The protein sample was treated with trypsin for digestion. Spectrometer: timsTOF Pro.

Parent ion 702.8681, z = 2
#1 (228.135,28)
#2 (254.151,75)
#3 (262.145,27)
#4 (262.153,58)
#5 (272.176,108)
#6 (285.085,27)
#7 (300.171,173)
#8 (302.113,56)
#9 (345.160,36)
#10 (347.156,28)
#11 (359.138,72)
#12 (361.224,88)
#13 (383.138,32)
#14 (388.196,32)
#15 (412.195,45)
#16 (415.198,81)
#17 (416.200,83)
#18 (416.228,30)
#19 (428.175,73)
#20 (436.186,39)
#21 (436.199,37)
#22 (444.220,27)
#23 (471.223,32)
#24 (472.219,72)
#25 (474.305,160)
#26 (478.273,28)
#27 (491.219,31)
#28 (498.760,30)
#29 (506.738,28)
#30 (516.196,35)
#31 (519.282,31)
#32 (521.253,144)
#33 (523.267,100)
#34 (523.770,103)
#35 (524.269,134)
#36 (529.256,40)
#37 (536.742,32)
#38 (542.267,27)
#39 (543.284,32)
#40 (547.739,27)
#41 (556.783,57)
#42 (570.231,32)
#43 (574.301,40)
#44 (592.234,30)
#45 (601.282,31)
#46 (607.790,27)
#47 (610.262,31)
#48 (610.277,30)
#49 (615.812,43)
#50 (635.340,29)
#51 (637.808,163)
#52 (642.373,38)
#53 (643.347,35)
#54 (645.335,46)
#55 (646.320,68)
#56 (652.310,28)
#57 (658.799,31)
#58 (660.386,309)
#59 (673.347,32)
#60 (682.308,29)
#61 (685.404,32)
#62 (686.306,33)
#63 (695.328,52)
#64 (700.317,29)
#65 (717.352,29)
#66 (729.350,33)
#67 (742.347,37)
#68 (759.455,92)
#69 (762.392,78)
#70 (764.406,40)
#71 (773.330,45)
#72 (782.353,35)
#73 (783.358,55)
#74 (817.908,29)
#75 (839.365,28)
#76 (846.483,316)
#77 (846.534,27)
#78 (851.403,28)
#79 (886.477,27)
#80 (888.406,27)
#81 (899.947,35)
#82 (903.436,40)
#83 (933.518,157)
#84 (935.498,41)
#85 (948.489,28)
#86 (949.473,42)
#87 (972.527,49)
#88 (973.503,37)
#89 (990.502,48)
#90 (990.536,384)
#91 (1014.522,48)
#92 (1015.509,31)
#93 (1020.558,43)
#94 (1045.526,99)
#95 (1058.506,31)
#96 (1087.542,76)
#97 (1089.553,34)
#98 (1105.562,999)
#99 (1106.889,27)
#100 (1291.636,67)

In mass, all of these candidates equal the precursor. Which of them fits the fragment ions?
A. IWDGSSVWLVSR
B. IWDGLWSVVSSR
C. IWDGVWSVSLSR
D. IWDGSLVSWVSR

A.

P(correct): 0.99
Fragment ions:
- 262.153: y2
- 361.224: y3
- 474.305: y4
- 660.386: y5
- 759.455: y6
- 846.483: y7
- 933.518: y8
- 990.536: y9
- 1105.562: y10
- 1291.636: y11
- 646.320: y11²⁺
- 300.171: b2
- 415.198: b3
- 472.219: b4
- 642.373: y5-H2O
- 643.347: y5-NH3
- 972.527: y9-H2O
- 973.503: y9-NH3
- 1087.542: y10-H2O
- 637.808: y11-NH3²⁺
- 272.176: a2
- 302.113: WD internal
- 359.138: WDG internal